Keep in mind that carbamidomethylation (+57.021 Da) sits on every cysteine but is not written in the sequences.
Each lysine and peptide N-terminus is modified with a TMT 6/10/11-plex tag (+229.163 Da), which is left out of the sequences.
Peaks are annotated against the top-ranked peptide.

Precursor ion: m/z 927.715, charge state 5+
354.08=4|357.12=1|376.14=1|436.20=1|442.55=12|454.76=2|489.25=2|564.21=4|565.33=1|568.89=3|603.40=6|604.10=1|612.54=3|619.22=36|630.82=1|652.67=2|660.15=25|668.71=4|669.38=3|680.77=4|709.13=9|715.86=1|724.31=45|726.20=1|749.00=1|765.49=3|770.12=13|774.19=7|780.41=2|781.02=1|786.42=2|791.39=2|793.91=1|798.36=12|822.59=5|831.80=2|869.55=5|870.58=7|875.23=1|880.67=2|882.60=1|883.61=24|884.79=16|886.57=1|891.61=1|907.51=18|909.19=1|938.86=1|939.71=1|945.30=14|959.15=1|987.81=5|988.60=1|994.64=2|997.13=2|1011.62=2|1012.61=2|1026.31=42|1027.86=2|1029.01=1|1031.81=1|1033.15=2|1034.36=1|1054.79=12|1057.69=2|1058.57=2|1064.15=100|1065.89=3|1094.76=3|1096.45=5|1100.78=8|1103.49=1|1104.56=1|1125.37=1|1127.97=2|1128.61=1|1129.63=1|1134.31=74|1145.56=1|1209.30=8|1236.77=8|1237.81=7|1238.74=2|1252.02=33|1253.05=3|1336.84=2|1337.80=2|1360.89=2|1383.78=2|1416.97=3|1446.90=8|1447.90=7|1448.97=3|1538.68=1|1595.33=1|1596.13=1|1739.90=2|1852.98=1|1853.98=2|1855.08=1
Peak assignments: 489.25 = y2 | 786.42 = y5 | 883.61 = y6 | 442.55 = y6(2+) | 1011.62 = y7 | 1236.77 = y10 | 619.22 = y10(2+) | 1446.90 = y12 | 724.31 = y12(2+) | 1100.78 = y29(3+) | 454.76 = b6(2+) | 568.89 = b8(2+) | 612.54 = b9(2+) | 1336.84 = b10 | 774.19 = b12(2+) | 822.59 = b13(2+) | 907.51 = b23(3+) | 1416.97 = b24(2+) | 1026.31 = b26(3+) | 660.15 = b10-H2O(2+) | 945.30 = b24(3+) or b15(2+) | 884.79 = y6 13C | 1012.61 = y7 13C | 1237.81 = y10 13C | 1337.80 = b10 13C | 1447.90 = y12 13C
Likeliest peptide: NAQHVEVESIPLPDMPHAPSNILIQDIPLPGAQPPSILK
Match probability: 99%
Modified residues: only the fixed ones
Elemental formula: C204[13C]8H343N51[15N]2O60S
Monoisotopic mass: 4633.5348 Da
Share of listed intensity explained: 44%
Cleavages seen: 15 of 38
Protein match: WW domain-binding protein 11 (WBP11, Q9Y2W2)
Position in protein: 130-168
Taxon: Homo sapiens
Precursor neutral mass: 4633.539 Da

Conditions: Source organism: Homo sapiens. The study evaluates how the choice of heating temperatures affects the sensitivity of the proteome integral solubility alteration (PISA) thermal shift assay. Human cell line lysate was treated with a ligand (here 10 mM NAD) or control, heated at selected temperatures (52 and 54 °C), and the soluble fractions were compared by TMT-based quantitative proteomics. The sample: material: cell line lysate. The proteins underwent trypsin digestion. Which instrument and fragmentation? Orbitrap Fusion and CID. Fragment masses are of low resolution, good to about 0.5 m/z.